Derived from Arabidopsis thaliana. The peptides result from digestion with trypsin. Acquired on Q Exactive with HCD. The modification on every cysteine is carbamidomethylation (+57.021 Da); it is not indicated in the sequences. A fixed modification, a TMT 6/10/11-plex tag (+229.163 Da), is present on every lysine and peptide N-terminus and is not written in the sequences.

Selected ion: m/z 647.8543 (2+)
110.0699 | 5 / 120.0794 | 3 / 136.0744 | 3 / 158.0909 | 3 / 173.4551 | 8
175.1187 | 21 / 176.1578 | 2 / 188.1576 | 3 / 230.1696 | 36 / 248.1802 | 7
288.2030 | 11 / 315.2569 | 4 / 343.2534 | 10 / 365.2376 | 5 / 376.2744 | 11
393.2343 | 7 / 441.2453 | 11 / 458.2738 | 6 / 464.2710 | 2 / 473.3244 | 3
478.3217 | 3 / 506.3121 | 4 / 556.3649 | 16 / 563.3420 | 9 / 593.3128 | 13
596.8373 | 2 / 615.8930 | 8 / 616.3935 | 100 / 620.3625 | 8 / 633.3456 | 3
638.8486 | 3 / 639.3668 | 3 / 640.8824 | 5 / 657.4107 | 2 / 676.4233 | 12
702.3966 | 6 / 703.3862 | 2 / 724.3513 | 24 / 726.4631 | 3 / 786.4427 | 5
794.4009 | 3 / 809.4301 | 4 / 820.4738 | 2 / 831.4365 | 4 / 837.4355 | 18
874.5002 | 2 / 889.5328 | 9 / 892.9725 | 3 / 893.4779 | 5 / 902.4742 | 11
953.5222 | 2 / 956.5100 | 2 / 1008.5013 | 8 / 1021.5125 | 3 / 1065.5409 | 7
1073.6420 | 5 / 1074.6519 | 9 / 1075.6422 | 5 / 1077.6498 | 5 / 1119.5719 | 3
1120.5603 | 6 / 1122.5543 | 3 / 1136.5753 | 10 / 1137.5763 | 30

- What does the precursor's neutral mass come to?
  Mass (neutral) 1293.694 Da, computed as (m/z − 1.00728) × 2.

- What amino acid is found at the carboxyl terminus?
  Arginine, R.

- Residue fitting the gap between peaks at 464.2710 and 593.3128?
  The difference is 129.0418, which corresponds to glutamate (E), residue mass 129.0426.

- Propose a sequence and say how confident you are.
  YAEMIPSVR
Confidence in the match: confident

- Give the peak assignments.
  immonium Y (136.0744), y1-NH3 (158.0909), y1 (175.1187), whole tag (230.1696), a1 (365.2376), b1 (393.2343), y4-NH3 (441.2453), y4 (458.2738), b2 (464.2710), b3 (593.3128), precursor-H2O++ (638.8486), y6 (702.3966), b4 (724.3513), y7 (831.4365), b5 (837.4355), y8 (902.4742), b7 (1021.5125)

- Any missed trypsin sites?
  It has none.

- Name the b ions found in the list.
  b1, b2, b3, b4, b5 and b7.

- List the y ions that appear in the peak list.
  y1, y4, y6, y7 and y8.